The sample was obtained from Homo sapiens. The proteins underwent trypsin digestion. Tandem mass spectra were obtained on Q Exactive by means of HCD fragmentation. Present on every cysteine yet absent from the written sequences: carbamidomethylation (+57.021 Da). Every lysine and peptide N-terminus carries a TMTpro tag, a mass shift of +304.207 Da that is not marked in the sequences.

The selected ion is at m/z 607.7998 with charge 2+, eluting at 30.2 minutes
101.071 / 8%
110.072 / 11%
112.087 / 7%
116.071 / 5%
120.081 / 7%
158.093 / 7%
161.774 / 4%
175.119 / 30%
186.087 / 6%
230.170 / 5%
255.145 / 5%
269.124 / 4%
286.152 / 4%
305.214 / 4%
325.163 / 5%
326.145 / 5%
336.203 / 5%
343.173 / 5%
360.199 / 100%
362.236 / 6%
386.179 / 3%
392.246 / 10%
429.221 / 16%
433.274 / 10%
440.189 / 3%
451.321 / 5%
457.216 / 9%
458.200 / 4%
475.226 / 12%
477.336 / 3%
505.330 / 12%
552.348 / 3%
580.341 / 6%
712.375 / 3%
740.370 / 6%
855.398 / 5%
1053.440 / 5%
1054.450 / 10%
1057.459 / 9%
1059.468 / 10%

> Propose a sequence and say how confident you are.
GAFCN(deam)GQR - 0.99

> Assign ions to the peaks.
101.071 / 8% Q immonium
110.072 / 11% ?
112.087 / 7% R-NH3 immonium
116.071 / 5% ?
120.081 / 7% F immonium
158.093 / 7% y1-NH3+
161.774 / 4% ?
175.119 / 30% y1+
186.087 / 6% GQ internal
230.170 / 5% ?
255.145 / 5% ?
269.124 / 4% ?
286.152 / 4% y2-NH3+
305.214 / 4% intact tag
325.163 / 5% ?
326.145 / 5% ?
336.203 / 5% ?
343.173 / 5% y3-NH3+
360.199 / 100% y3+
362.236 / 6% b1+
386.179 / 3% ?
392.246 / 10% ?
429.221 / 16% ?
433.274 / 10% b2+
440.189 / 3% ?
451.321 / 5% ?
457.216 / 9% y4-H2O+
458.200 / 4% y4-NH3+
475.226 / 12% y4+
477.336 / 3% ?
505.330 / 12% ?
552.348 / 3% a3+
580.341 / 6% b3+
712.375 / 3% a4+
740.370 / 6% b4+
855.398 / 5% b5+
1053.440 / 5% ?
1054.450 / 10% ?
1057.459 / 9% ?
1059.468 / 10% ?

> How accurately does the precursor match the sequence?
With a calculated m/z of 607.7990, the error comes to +1.3 ppm.

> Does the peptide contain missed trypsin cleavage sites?
None present.

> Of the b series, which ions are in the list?
b1, b2, b3, b4 and b5.